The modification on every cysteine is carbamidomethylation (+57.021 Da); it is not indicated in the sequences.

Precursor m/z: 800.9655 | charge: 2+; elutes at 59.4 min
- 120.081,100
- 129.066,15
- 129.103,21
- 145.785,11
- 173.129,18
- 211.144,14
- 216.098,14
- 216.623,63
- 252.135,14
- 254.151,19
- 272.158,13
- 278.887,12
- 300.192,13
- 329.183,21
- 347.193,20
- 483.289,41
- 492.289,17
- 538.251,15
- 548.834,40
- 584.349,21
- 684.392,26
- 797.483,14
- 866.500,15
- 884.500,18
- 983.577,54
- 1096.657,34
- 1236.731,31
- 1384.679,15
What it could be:
* KVDIEVLSVLASLGAS (confidence 90%)
Modifications: none
Molecular formula: C71H125N17O24
Calculated mass: 1599.9083 Da
Mass error: +5.1 ppm
Matched intensity: 62%
Bond coverage: 7 of 15
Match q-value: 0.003
Cleavage: one end was not made by the enzyme
Ions assigned:
internal GA: 129.066
b2-17: 211.144
y3-18: 216.098
internal LAS-18: 254.151
internal LAS: 272.158
internal VLS: 300.192
y4-18: 329.183
y4: 347.193
b9-18^2: 483.289
b9^2: 492.289
b10^2: 548.834
b11^2: 584.349
b6: 684.392
b7: 797.483
b8-18: 866.500
b8: 884.500
b9: 983.577
b10: 1096.657
b12-18: 1236.731

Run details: Sampled organism(s): Homo sapiens. Proteins were proteolysed with trypsin. Spectra were recorded on Q Exactive using HCD fragmentation.